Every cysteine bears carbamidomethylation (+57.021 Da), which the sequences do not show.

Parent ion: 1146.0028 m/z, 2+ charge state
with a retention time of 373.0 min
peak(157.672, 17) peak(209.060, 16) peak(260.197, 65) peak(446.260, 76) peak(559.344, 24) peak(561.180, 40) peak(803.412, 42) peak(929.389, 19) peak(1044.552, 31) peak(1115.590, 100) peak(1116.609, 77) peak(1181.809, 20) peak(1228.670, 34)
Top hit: SDDNEDEEEIAQIDEIADLK, 90%
Mods: none; Chemical formula: C93H147N23O44; Error: -2.7 ppm; Matched intensity: 74%; Bonds covered: 8 of 19
Ions assigned: y2 = 260.197, y4 = 446.260, y5 = 559.344, y7 = 803.412, y9 = 1044.552, y10 = 1115.590, y11 = 1228.670, b5 = 561.180

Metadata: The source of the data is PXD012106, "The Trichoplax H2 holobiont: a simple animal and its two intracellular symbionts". Source species: Trichoplax sp. H2. Sample conditions: material: whole animals. enzyme=trypsin. Spectra were acquired by HCD fragmentation; the instrument was Q Exactive.